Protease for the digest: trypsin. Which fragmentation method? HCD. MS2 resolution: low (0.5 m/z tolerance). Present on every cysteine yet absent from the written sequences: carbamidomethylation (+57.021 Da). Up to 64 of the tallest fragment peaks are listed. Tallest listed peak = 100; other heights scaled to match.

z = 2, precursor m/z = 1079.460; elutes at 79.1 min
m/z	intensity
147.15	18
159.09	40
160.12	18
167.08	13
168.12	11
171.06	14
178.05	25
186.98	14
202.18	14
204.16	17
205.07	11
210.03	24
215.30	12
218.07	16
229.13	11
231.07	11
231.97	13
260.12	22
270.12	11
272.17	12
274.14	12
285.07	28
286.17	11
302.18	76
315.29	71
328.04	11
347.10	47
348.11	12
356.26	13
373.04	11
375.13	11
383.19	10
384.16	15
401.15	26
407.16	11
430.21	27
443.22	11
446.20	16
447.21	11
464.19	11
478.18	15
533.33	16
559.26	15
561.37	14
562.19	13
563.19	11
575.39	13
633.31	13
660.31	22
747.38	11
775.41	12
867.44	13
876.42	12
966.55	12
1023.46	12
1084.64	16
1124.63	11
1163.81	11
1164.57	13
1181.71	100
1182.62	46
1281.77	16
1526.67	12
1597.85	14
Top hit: WDVCADMVGTFTDTEDPAK (0.99)
Molecular formula: C92H136N22O34S2
Bond coverage: 15 of 18
Precursor neutral mass: 2156.905 Da
Termini: one end was not made by the enzyme
Annotated peaks: 147.15 [y1]; 218.07 [y2]; 315.29 [y3]; 430.21 [y4]; 559.26 [y5]; 660.31 [y6]; 775.41 [y7]; 876.42 [y8]; 1023.46 [y9]; 1124.63 [y10]; 1181.71 [y11]; 1526.67 [y14]; 302.18 [b2]; 401.15 [b3]; 747.38 [b6]; 383.19 [b3-H2O]; 274.14 [a2]; 1182.62 [y11 iso1]